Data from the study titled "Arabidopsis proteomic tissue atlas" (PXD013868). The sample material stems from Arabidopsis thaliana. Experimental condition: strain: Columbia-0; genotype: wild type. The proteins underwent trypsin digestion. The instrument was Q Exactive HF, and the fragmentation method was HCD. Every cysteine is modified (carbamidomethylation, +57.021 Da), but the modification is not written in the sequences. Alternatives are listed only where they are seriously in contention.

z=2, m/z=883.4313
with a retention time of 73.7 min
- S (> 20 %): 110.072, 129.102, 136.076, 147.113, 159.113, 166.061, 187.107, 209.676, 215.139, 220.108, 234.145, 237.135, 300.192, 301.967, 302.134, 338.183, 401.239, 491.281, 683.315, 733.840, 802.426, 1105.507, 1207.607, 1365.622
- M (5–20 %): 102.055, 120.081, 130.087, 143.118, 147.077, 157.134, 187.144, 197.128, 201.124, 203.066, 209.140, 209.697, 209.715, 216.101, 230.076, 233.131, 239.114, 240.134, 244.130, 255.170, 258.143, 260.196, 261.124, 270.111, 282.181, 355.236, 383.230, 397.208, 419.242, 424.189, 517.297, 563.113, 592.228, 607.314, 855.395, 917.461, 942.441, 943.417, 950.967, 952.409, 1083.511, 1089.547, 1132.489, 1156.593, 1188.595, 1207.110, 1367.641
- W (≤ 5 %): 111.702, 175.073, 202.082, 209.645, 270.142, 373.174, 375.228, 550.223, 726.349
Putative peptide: SVLTPYYSEETVYSK
P(correct): 99%
Mods: none
Calculated mass: 1764.8458 Da
Mass error: +1.3 ppm
Intensity explained: 44%
Backbone bonds with an ion: 8 of 14
Neutral mass: 1764.848 Da
Order not shown by the fragments: S1-V2, P5-Y6, S8-V12
Annotation:
1365.622	y11
300.192	b3
187.107	b2
129.102	y1-H2O
401.239	b4
159.113	a2
683.315	y11²⁺
147.113	y1
234.145	y2
1105.507	y9
136.076	Imm-Y
733.840	y12²⁺
397.208	y3
383.230	b4-H2O
424.189	int. PYY
942.441	y8
130.087	y1-NH3
282.181	b3-H2O
102.055	Imm-E